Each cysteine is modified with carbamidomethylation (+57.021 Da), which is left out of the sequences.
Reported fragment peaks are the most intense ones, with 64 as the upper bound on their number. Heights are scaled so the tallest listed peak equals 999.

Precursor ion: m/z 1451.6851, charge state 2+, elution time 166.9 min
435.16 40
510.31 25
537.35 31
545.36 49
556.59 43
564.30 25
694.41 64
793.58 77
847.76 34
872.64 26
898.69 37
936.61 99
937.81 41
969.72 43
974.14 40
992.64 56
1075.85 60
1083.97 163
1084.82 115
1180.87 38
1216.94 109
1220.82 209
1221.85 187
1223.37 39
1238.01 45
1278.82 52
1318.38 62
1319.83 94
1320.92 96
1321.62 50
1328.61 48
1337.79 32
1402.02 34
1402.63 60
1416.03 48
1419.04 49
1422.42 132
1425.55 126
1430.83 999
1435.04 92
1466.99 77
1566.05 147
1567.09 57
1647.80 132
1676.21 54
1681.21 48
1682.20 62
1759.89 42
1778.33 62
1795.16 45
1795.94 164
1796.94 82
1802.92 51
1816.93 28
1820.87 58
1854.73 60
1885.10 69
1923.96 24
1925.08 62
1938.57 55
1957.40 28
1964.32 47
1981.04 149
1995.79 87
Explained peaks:
ion	m/z
y9	936.61
y10 +F	1083.97
y11 +H	1220.82
y12 +V	1319.83
y13 +F	1466.99
y14 +V	1566.05
y16 +DD	1795.94
y16++	898.69
y17 +Q	1923.96
y18 +G	1981.04
y25++	1402.02
b6	694.41
b7 +V	793.58
b12	1337.79
b12-NH3	1320.92
b16-NH3	1802.92
y10 iso1	1084.82
y11 iso1	1221.85
y14 iso1	1567.09
y16 iso1	1796.94
Hits:
1) (carb)-GFGFIEVEGQDDVFVHFSAIQGEGFK: 0.75
Precursor neutral mass: 2901.356 Da

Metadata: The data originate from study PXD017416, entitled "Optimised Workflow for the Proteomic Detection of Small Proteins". Organism: Bacillus subtilis subsp. subtilis str. 168. Sample details: strain: 168 trp+; material: cells; extract: Lys-C digest; method: LTQ Orbitrap Elite, CID. Precursor fragmentation: CID. Fragments were measured at unit resolution, so match them within 0.5 m/z.